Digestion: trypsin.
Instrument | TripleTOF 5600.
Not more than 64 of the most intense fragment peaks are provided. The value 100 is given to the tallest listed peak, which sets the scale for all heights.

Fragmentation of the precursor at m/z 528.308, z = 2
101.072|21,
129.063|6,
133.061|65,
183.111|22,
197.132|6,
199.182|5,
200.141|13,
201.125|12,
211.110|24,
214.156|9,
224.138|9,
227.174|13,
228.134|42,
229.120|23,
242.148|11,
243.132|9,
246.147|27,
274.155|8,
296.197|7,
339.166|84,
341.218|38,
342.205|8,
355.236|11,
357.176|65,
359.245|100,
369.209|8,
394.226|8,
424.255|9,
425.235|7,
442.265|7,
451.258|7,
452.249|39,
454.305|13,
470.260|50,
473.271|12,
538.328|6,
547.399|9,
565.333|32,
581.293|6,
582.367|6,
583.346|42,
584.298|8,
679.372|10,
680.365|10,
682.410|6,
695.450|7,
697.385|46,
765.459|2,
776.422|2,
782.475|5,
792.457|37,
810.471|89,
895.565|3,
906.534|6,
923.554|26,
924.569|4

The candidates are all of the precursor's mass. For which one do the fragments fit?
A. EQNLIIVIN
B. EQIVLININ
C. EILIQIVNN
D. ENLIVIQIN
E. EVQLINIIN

Candidate E, EVQLINIIN. Matches among the b and y ions: 4 for A, 7 for B, 3 for C, 7 for D and 10 for E.

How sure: 0.99
Matched peaks: 133.061 [y1] | 246.147 [y2] | 473.271 [y4] | 229.120 [b2] | 357.176 [b3] | 470.260 [b4] | 583.346 [b5] | 697.385 [b6] | 810.471 [b7] | 923.554 [b8] | 228.134 [y2-H2O] | 341.218 [y3-H2O] | 342.205 [y3-NH3] | 682.410 [y6-NH3] | 211.110 [b2-H2O] | 339.166 [b3-H2O] | 452.249 [b4-H2O] | 565.333 [b5-H2O] | 679.372 [b6-H2O] | 680.365 [b6-NH3] | 792.457 [b7-H2O] | 906.534 [b8-NH3] | 201.125 [a2] | 442.265 [a4] | 782.475 [a7] | 895.565 [a8] | 199.182 [int(LI-CO)] | 214.156 [int(QL-CO)] | 227.174 [int(LI)] | 242.148 [int(QL)] | 355.236 [int(QLI)] | 454.305 [int(VQLI)] | 101.072 [immonium Q]